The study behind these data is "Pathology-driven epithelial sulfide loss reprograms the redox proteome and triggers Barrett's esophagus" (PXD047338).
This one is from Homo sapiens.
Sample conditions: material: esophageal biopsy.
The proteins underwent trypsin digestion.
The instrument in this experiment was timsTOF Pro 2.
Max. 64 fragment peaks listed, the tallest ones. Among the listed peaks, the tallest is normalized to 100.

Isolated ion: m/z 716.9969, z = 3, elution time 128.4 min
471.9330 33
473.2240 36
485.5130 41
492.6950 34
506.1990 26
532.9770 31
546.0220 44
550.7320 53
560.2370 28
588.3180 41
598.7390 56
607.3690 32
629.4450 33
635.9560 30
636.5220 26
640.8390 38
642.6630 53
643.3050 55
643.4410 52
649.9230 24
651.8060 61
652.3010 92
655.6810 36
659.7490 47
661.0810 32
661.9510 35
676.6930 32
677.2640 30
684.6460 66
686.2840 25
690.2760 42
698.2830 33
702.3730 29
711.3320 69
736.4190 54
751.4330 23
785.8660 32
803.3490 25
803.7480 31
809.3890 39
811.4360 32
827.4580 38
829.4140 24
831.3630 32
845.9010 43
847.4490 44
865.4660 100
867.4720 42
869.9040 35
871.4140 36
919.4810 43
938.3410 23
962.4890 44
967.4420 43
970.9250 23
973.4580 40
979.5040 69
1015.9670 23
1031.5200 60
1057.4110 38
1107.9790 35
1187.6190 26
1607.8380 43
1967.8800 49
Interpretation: TDLEM(+15.99)QIEGLNEELAYLK and an aluminium ion in place of three protons (+23.958 Da), position not fixed by the fragments (weak, 40%)
Identified fragments: 643.3050 y(11)-NH3^2, 651.8060 y(11)^2, 711.3320 precursor-NH3^3, 736.4190 y(6), 845.9010 y(14)^2, 847.4490 y(7)-H2O, 865.4660 y(7), 962.4890 y(8)-NH3, 979.5040 y(8), 1015.9670 y(17)-NH3^2, 1057.4110 b(9)